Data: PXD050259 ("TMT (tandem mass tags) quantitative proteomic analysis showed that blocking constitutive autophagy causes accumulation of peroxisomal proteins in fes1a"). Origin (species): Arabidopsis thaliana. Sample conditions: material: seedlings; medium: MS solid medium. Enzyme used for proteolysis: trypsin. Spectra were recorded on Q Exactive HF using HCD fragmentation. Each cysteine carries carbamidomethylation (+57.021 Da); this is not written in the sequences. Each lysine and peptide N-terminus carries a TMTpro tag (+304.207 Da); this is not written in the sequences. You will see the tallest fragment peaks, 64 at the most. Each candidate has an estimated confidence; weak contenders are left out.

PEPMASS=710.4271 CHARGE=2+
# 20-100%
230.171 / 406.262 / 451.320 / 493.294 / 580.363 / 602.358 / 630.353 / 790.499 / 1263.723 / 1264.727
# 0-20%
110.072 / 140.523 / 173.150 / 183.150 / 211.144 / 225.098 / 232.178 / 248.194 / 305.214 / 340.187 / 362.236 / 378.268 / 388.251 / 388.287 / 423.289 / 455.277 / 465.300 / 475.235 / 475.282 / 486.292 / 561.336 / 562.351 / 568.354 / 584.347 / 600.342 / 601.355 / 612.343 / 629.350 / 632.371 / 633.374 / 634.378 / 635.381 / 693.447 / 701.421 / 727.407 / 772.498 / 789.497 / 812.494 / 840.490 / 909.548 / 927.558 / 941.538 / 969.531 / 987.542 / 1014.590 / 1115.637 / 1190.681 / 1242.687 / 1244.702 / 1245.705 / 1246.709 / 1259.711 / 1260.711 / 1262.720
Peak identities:
451.32: y1 +K
580.36: y2 +E
693.45: y3 +I
790.50: y4 +P
927.56: y5 +H
1014.59: y6 +S
406.26: b1 +T
493.29: b2 +S
630.35: b3 +H
727.41: b4 +P
840.49: b5 +I
969.53: b6 +E
562.35: y2-H2O
909.55: y5-H2O
455.28: y5-H2O++
475.28: b2-H2O
612.34: b3-H2O
378.27: a1
465.30: a2
602.36: a3
812.49: a5
941.54: a6
701.42: prec-H2O++
183.15: int(PI-CO)
211.14: int(PI)
225.10: int(SH)
340.19: int(PIE)
110.07: immonium H
305.21: whole tag
Leading candidate: TSHPIEK
Assignment confidence: 99%
Also possible: none close
Formula: C51[13C]14H108N12[15N]4O18 | Monoisotopic mass: 1418.8379 Da | Matched intensity: 63% | Bonds covered: 6 of 6 | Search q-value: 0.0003 | Observed mass: 1418.840 Da | Residues whose order the peaks leave open: none